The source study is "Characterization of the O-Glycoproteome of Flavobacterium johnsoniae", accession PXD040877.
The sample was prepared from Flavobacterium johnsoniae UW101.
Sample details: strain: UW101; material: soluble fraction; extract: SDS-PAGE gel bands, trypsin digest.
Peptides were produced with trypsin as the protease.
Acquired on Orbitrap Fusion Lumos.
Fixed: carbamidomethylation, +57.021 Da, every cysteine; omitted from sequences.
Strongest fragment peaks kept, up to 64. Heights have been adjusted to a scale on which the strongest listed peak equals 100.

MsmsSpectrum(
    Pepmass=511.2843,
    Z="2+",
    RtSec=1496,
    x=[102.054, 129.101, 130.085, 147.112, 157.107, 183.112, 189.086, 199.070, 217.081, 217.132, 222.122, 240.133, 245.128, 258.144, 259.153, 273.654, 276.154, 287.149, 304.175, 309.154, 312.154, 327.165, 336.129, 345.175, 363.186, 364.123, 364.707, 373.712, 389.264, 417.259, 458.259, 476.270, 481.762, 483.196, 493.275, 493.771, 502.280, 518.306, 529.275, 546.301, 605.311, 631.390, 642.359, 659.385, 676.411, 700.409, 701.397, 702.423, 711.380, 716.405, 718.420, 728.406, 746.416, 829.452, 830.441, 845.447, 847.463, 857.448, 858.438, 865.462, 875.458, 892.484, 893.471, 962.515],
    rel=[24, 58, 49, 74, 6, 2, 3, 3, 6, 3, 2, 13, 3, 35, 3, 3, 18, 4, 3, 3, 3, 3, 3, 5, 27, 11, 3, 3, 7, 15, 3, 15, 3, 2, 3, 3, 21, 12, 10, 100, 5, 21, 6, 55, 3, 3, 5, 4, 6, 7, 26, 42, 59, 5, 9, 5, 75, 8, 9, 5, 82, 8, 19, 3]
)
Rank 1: RFIELSEK
Posterior probability: 0.99
Modified residues: none
Molecular formula: C46H76N12O14
Theoretical neutral mass: 1020.5604 Da
Mass error: -6.2 ppm
Bonds covered: 7 of 7
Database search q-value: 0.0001
Species: Flavobacterium johnsoniae
Precursor neutral mass: 1020.554 Da
Order not shown by the fragments: none
Explained peaks:
m/z 102.05: imm E
m/z 129.10: y1-H2O
m/z 130.09: y1-NH3
m/z 147.11: y1
m/z 189.09: int SE-CO
m/z 199.07: int SE-H2O
m/z 217.08: int SE
m/z 258.14: y2-H2O
m/z 273.65: b4²⁺
m/z 276.15: y2
m/z 287.15: b2-NH3
m/z 304.18: b2
m/z 345.18: y3-H2O
m/z 363.19: y3
m/z 364.71: b6-H2O²⁺
m/z 373.71: b6²⁺
m/z 389.26: a3
m/z 417.26: b3
m/z 458.26: y4-H2O
m/z 476.27: y4
m/z 502.28: precursor-H2O²⁺
m/z 518.31: a4
m/z 529.28: b4-NH3
m/z 546.30: b4
m/z 605.31: y5
m/z 631.39: a5
m/z 642.36: b5-NH3
m/z 659.39: b5
m/z 718.42: a6
m/z 728.41: b6-H2O
m/z 746.42: b6
m/z 847.46: a7
m/z 857.45: b7-H2O
m/z 858.44: b7-NH3
m/z 865.46: y7
m/z 875.46: b7